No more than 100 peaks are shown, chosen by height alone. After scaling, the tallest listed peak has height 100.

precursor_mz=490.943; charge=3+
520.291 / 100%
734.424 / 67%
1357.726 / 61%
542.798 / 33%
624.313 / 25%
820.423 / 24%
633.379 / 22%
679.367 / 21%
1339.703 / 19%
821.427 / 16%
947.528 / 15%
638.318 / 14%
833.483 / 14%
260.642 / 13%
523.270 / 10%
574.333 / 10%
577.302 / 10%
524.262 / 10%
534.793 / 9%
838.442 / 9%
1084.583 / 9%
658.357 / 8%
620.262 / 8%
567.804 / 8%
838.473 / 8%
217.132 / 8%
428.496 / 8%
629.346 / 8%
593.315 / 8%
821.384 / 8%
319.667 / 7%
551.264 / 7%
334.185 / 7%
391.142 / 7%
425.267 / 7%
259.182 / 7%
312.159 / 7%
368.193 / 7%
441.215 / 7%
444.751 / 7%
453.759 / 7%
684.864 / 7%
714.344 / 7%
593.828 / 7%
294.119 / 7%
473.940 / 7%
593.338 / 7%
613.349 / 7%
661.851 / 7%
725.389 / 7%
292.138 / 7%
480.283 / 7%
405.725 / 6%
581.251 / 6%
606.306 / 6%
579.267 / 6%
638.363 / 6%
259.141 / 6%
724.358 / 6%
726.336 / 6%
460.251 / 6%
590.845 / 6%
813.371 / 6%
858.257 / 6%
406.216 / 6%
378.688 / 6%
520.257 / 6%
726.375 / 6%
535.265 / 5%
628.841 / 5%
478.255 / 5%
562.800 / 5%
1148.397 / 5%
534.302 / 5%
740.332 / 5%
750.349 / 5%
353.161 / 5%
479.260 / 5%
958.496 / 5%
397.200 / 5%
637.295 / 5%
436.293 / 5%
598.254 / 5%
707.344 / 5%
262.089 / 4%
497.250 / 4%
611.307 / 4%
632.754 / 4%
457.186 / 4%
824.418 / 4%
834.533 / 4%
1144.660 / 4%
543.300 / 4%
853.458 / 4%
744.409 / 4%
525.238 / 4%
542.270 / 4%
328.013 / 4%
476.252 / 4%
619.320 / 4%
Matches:
  ITATHNVTLPFTR | 99%
Formula: C66H107N19O19
Calculated mass: 1469.7991 Da
Explained intensity: 49%
Bond coverage: 9 of 12
Taxon: Caulobacter vibrioides
Observed mass: 1469.807 Da
Residues whose order the peaks leave open: P10-R13
Explained peaks:
ion	m/z
y2-17	259.14
y4(2+)	260.64
b6(2+)	319.67
y3-17	406.22
y4	520.29
y9(2+)	542.80
y9(2+) iso1	543.30
y10(2+)	593.32
y11(2+)	628.84
y11(2+) iso1	629.35
y5	633.38
b6	638.32
y12(2+)	679.37
y6	734.42
b8-18	820.42
b8-18 iso1	821.43
y7	833.48
b8	838.44
y8	947.53
y9	1084.58
y12-18	1339.70
y12	1357.73

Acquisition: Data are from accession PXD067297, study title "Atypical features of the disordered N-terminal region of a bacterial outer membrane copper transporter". Taxonomy: Caulobacter vibrioides NA1000. Recorded for this sample: strain: NA1000; medium: PYE. The protease here was trypsin. Instrument = timsTOF Pro.